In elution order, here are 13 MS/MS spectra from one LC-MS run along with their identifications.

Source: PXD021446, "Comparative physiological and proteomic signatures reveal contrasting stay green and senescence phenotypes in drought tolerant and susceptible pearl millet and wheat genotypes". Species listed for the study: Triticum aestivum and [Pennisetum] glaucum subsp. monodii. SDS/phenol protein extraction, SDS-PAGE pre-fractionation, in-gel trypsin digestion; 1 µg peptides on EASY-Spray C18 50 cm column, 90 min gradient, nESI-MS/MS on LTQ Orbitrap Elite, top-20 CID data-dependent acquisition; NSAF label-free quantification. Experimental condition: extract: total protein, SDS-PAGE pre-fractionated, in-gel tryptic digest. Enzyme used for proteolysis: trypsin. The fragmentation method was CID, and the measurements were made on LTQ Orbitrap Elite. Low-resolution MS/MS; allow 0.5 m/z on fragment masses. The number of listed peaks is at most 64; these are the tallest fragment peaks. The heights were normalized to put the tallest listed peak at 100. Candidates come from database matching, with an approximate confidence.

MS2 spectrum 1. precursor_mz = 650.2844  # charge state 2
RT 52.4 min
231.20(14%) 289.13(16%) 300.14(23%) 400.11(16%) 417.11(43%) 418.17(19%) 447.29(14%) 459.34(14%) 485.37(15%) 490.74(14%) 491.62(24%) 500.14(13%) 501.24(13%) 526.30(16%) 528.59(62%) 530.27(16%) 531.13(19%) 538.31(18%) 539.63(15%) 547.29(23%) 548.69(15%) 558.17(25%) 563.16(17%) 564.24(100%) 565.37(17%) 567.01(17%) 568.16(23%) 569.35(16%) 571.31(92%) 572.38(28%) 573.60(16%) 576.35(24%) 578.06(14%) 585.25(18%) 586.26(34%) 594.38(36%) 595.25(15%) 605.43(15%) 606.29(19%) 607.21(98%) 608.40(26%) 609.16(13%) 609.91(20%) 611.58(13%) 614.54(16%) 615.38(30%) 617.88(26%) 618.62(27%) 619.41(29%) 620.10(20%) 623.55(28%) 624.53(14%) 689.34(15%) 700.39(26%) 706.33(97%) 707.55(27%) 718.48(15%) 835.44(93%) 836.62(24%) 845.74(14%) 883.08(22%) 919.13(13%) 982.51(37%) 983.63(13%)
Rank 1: STEFEAAM(+15.99)QNR (99%)
Peak identities:
mz,ion
289.13,y2
417.11,y3
564.24,y4
706.33,y6
835.44,y7
982.51,y8
607.21,y10²⁺
594.38,b5
689.34,y6-NH3
300.14,b3-H2O
447.29,b4-H2O
576.35,b5-H2O
547.29,y4-NH3 or y9-H2O²⁺
565.37,y4 isotope
595.25,b5 isotope
836.62,y7 isotope
983.63,y8 isotope

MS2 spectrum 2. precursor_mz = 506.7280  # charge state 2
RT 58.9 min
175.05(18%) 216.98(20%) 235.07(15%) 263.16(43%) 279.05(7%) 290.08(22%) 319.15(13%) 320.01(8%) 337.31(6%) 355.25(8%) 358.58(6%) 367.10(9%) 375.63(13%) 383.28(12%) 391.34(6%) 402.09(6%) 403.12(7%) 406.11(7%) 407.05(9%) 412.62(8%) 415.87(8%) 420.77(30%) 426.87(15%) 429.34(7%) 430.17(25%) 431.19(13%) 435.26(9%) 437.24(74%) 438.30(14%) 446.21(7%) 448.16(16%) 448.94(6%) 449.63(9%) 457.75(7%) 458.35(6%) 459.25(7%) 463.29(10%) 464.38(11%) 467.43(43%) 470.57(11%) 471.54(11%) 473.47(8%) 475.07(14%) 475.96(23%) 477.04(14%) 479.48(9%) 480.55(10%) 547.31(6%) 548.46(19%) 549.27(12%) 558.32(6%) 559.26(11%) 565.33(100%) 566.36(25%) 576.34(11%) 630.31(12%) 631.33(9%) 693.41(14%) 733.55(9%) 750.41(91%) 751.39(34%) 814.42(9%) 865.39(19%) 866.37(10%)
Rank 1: FDGQQFDR (99%)
Peak identities:
mz,ion
175.05,y1
290.08,y2
437.24,y3
565.33,y4
693.41,y5
750.41,y6
865.39,y7
263.16,b2
448.16,b4
576.34,b5
547.31,y4-H2O
430.17,b4-H2O
558.32,b5-H2O
559.26,b5-NH3
235.07,a2
438.30,y3 isotope
566.36,y4 isotope
751.39,y6 isotope
866.37,y7 isotope

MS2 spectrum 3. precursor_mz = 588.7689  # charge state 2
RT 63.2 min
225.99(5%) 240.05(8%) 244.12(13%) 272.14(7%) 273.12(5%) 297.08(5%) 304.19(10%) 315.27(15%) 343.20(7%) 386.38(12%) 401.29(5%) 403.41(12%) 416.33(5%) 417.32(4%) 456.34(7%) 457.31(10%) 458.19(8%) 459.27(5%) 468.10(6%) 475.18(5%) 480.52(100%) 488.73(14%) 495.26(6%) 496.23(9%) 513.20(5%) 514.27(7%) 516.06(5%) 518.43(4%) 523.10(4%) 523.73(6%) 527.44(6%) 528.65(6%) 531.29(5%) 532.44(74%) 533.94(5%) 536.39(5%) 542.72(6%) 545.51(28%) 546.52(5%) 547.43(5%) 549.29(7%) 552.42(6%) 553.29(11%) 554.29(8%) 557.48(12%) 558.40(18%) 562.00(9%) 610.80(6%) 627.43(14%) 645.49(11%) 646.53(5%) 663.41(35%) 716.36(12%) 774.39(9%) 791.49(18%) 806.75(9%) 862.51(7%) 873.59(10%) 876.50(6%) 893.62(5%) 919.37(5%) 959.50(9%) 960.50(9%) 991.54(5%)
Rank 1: (+42.01)-ASGGAQMEVER (99%)
Peak identities:
mz,ion
304.19,y2
403.41,y3
532.44,y4
663.41,y5
791.49,y6
862.51,y7
315.27,b4
514.27,b6
774.39,b8
873.59,b9
959.50,y9-NH3
627.43,b7-H2O
386.38,b5 or y3-NH3
645.49,b7 or y5-H2O

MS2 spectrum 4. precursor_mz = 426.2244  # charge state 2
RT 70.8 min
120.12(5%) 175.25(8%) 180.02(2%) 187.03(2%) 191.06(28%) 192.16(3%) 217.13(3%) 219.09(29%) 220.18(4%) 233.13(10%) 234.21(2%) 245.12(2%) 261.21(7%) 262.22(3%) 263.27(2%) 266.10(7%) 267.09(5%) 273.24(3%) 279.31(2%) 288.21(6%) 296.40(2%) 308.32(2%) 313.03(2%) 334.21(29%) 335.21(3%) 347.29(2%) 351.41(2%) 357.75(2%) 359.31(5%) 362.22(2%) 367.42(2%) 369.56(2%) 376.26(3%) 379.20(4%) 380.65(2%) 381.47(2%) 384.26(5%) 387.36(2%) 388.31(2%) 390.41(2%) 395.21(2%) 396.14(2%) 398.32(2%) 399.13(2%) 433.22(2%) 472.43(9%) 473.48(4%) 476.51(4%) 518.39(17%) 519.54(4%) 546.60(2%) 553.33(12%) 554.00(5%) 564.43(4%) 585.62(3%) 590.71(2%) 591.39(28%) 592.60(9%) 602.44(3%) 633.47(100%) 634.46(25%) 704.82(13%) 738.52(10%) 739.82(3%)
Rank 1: FADVMLR (99%)
Peak identities:
mz,ion
175.25,y1
288.21,y2
518.39,y4
633.47,y5
219.09,b2
334.21,b3
433.22,b4
564.43,b5
191.06,a2
519.54,y4 isotope
634.46,y5 isotope

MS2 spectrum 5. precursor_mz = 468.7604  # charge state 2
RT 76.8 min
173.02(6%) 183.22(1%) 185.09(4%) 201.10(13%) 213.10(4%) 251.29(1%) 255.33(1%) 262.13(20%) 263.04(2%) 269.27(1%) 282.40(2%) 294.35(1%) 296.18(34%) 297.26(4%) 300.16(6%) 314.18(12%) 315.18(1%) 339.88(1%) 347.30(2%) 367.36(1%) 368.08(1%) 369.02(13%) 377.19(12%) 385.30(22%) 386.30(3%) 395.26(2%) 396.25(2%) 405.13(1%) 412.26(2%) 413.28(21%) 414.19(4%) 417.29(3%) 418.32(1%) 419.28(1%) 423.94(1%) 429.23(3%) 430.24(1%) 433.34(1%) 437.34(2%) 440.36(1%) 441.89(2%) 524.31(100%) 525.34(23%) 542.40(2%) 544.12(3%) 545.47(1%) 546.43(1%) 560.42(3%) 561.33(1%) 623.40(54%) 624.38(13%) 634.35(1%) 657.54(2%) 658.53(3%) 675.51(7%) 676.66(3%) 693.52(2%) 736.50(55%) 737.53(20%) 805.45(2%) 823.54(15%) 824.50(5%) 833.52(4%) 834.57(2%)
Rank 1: ISLVFDSR (99%)
Peak identities:
mz,ion
262.13,y2
377.19,y3
524.31,y4
623.40,y5
736.50,y6
369.02,y6²⁺
823.54,y7
201.10,b2
314.18,b3
413.28,b4
560.42,b5
675.51,b6
296.18,b3-H2O
395.26,b4-H2O
542.40,b5-H2O
657.54,b6-H2O
173.02,a2
385.30,a4
414.19,b4 isotope
525.34,y4 isotope
561.33,b5 isotope
624.38,y5 isotope
676.66,b6 isotope
737.53,y6 isotope
824.50,y7 isotope

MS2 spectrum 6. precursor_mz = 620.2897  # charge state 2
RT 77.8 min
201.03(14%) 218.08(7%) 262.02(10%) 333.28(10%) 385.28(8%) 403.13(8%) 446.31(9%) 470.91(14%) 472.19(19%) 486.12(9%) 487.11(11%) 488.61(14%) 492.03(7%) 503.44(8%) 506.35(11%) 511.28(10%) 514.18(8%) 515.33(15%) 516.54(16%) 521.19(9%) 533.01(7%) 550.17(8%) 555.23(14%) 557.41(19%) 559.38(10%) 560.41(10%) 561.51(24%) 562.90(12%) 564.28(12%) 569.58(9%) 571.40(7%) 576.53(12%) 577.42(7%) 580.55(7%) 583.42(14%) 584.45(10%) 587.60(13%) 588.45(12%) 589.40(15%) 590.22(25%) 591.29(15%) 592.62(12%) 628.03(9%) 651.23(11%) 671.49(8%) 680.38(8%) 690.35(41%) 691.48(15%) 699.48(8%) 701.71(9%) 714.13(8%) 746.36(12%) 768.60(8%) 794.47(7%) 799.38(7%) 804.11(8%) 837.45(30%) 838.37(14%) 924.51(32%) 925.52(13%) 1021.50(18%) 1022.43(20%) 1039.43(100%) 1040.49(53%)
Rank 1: SLDSFEDLDAK (99%)
Peak identities:
mz,ion
218.08,y2
333.28,y3
446.31,y4
690.35,y6
837.45,y7
924.51,y8
1039.43,y9
403.13,b4
550.17,b5
794.47,b7
1022.43,b9
1021.50,y9-H2O
385.28,b4-H2O
691.48,y6 isotope
838.37,y7 isotope
925.52,y8 isotope
1040.49,y9 isotope

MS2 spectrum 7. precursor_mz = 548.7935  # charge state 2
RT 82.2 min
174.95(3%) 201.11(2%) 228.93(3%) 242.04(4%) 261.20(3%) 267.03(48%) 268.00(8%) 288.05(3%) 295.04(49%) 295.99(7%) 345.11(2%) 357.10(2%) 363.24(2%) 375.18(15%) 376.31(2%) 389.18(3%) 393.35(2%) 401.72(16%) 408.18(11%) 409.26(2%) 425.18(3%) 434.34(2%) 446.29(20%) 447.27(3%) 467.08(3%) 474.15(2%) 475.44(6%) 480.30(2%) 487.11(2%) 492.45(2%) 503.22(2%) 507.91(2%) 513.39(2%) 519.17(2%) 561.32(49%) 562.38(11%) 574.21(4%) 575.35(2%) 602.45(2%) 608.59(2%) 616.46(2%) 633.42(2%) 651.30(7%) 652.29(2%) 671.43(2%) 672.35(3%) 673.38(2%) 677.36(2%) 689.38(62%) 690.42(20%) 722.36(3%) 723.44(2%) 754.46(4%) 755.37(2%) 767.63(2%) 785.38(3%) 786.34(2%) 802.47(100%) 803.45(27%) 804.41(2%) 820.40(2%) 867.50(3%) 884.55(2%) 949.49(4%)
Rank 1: FFLQDASLR (99%)
Peak identities:
mz,ion
288.05,y2
375.18,y3
446.29,y4
561.32,y5
689.38,y6
802.47,y7
401.72,y7²⁺
949.49,y8
475.44,y8²⁺
295.04,b2
408.18,b3
651.30,b5
722.36,b6
671.43,y6-H2O
672.35,y6-NH3
785.38,y7-NH3
267.03,a2
376.31,y3 isotope
409.26,b3 isotope
447.27,y4 isotope
562.38,y5 isotope
652.29,b5 isotope
690.42,y6 isotope
786.34,y7-NH3 isotope
803.45,y7 isotope

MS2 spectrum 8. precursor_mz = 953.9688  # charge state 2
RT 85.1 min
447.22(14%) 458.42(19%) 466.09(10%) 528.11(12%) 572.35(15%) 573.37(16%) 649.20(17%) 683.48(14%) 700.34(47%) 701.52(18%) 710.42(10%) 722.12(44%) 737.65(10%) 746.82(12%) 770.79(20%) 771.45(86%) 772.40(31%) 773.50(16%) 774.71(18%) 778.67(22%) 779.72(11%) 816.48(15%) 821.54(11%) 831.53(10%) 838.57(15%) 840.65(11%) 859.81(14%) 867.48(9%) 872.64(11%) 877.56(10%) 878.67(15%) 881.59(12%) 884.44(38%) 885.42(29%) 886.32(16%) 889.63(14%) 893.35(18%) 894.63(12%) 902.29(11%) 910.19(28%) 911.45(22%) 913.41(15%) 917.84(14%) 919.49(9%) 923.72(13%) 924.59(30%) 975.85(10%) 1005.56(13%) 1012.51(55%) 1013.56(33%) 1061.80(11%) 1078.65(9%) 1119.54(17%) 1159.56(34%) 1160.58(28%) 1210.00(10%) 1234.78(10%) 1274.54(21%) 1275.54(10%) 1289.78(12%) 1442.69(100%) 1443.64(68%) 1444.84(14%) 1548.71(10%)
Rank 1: YTSLPADFGAIAQNPDAR (99%)
Peak identities:
mz,ion
572.35,y5
700.34,y6
771.45,y7
884.44,y8
1012.51,y10
1159.56,y11
1274.54,y12
1442.69,y14
722.12,y14²⁺
778.67,y15²⁺
872.64,y17²⁺
447.22,b4-H2O
867.48,a8 or y8-NH3
701.52,y6 isotope
772.40,y7 isotope
1013.56,y10 isotope
1160.58,y11 isotope
1275.54,y12 isotope
1443.64,y14 isotope

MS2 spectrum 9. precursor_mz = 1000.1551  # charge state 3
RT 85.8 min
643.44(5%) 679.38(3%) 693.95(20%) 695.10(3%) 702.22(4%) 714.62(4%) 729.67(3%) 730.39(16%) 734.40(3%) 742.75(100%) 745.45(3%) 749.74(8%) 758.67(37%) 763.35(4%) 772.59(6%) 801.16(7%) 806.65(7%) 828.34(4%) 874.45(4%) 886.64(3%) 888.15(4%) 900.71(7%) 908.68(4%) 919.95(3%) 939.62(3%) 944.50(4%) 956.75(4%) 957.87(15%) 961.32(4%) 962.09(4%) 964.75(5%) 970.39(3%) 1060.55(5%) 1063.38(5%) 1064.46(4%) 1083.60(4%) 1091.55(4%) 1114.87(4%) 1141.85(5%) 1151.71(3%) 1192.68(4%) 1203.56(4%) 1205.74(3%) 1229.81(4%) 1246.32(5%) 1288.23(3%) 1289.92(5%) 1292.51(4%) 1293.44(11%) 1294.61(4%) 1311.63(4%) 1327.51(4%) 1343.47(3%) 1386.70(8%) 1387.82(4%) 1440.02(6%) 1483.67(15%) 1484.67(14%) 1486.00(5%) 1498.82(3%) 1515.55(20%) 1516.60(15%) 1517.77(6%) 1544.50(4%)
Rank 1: DGSISREEDANNNLPPPTFTAQQLIDR (90%)
Peak identities:
mz,ion
772.59,y6
944.50,y8
1091.55,y9
1192.68,y10
1386.70,y12
693.95,y12²⁺
1483.67,y13
742.75,y13²⁺
745.45,b7
874.45,b8
1060.55,b10
1515.55,b14
758.67,b14²⁺
1387.82,y12 isotope
1484.67,y13 isotope
1516.60,b14 isotope

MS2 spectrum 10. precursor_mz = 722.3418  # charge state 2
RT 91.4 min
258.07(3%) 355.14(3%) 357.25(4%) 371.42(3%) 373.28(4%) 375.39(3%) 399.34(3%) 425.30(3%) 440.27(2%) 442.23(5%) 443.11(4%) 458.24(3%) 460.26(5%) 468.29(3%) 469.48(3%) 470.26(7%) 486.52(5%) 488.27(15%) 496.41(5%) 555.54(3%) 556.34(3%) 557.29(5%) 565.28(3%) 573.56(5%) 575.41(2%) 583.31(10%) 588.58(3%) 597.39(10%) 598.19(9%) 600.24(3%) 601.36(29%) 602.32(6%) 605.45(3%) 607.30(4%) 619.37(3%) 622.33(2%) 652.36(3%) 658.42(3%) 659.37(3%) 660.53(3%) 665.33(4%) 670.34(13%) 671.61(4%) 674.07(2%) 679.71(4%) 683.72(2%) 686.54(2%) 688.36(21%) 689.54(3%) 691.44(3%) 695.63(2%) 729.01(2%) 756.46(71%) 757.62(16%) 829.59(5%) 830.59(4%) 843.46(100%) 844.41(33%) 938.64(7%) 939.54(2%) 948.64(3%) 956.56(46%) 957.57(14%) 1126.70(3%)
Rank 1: DDSGLLSPYSFSR (99%)
Peak identities:
mz,ion
496.41,y4
659.37,y5
756.46,y6
843.46,y7
956.56,y8
1126.70,y10
488.27,b5
601.36,b6
688.36,b7
948.64,b9
938.64,y8-H2O
357.25,b4-H2O
470.26,b5-H2O
583.31,b6-H2O
670.34,b7-H2O
460.26,a5
602.32,b6 isotope
689.54,b7 isotope
757.62,y6 isotope
844.41,y7 isotope
957.57,y8 isotope

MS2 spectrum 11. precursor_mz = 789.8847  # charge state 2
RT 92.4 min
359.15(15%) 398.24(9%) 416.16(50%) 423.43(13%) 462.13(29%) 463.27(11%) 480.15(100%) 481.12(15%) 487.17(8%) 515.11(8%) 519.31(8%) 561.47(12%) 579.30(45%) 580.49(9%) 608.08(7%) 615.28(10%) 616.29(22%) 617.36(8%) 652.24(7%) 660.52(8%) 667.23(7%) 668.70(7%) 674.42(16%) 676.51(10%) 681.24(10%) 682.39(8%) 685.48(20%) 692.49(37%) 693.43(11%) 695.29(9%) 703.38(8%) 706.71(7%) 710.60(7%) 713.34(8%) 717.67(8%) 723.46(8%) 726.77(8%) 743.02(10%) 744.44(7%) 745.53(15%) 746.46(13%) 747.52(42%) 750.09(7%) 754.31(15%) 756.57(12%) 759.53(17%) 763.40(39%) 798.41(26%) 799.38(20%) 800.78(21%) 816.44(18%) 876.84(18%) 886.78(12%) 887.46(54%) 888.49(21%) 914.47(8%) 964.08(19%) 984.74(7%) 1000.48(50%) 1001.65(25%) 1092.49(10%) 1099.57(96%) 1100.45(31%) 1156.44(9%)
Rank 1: (+42.01)-ANMQESLALVGTM(+15.99)R (99%)
Peak identities:
mz,ion
480.15,y4
579.30,y5
692.49,y6
763.40,y7
1092.49,y10
676.51,y12²⁺
359.15,b3
487.17,b4
616.29,b5
703.38,b6
816.44,b7
887.46,b8
1000.48,b9
1099.57,b10
1156.44,b11
674.42,y6-H2O
798.41,b7-H2O
481.12,y4 isotope
580.49,y5 isotope
617.36,b5 isotope
693.43,y6 isotope
888.49,b8 isotope
1001.65,b9 isotope
1100.45,b10 isotope

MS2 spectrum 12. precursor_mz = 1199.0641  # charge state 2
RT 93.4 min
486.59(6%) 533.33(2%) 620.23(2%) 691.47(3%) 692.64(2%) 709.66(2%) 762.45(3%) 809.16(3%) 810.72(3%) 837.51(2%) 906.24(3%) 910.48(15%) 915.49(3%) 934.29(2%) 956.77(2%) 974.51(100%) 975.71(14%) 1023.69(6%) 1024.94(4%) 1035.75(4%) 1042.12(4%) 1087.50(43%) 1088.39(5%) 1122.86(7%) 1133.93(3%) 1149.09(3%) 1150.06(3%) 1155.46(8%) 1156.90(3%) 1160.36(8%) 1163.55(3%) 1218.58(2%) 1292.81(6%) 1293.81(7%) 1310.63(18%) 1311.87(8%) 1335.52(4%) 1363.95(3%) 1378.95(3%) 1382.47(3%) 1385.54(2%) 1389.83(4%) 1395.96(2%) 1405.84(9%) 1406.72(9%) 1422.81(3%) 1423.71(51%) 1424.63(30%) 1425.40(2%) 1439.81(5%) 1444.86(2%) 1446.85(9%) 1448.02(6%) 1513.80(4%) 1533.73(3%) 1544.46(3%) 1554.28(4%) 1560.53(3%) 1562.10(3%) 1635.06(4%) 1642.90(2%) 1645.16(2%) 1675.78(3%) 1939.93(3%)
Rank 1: FLQMSDDNPYVIPEM(+15.99)DPTLR (90%)
Peak identities:
mz,ion
974.51,y8
1087.50,y9
1446.85,y12
1675.78,y14
837.51,b7
1310.63,b11
1423.71,b12
1405.84,b12-H2O
975.71,y8 isotope
1088.39,y9 isotope
1424.63,b12 isotope
1448.02,y12 isotope

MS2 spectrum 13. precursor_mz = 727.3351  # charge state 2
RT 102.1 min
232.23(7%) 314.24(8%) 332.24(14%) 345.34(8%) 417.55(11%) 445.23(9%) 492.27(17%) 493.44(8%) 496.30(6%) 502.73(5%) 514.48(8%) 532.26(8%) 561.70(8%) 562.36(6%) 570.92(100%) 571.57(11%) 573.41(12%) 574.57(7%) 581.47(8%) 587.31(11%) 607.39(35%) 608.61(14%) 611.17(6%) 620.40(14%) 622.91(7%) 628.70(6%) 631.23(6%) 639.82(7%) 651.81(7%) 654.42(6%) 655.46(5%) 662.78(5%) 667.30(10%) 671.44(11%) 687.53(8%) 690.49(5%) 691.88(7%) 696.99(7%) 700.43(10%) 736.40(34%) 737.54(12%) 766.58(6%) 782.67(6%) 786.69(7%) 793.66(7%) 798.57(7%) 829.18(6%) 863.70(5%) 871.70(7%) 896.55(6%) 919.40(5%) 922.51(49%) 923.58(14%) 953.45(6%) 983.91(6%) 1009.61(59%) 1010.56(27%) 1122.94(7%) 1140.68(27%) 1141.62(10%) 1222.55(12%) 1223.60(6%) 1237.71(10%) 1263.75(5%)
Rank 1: TDDLSWEDFLGR (99%)
Peak identities:
mz,ion
232.23,y2
345.34,y3
492.27,y4
607.39,y5
736.40,y6
922.51,y7
1009.61,y8
1237.71,y10
332.24,b3
445.23,b4
532.26,b5
1222.55,b10
314.24,b3-H2O
700.43,b6-H2O
493.44,y4 isotope
737.54,y6 isotope
923.58,y7 isotope
1010.56,y8 isotope
1223.60,b10 isotope